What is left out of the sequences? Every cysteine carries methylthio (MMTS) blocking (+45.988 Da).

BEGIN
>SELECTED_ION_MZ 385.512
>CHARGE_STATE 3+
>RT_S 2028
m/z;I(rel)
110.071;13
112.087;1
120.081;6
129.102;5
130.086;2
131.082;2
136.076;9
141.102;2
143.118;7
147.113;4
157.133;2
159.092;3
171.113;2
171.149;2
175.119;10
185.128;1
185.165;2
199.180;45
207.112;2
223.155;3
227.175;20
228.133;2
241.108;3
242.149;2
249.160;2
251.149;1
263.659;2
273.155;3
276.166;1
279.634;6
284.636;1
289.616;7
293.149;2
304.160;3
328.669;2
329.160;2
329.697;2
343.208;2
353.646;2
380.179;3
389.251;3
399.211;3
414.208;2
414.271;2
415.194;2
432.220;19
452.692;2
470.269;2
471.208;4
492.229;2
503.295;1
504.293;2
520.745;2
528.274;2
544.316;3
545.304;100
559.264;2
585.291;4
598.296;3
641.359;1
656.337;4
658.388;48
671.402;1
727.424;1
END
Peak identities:
ion	m/z
y1 +R	175.12
y2 +T	276.17
y3 +L	389.25
y4²⁺ +H	263.66
y8²⁺	452.69
b2 +HI	251.15
a2	223.16
Imm-H	110.07
Imm-R-NH3	112.09
Peptide call: HIGDGCHLTR
Confidence: 90%
Modifications: only the fixed ones
Monoisotopic mass: 1153.5121 Da
Measured neutral mass: 1153.514 Da

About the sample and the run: The specimen is from Rattus norvegicus. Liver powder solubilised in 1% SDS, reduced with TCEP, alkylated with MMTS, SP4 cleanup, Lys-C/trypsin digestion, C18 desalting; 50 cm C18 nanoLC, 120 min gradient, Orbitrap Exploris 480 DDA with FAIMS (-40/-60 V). Conditions of this sample: strain: BXH6 recombinant inbred; material: liver; genotype: Tuft1 nonsense mutant. Protease used: trypsin. Mass spectrometer Orbitrap Exploris 480, fragmentation HCD.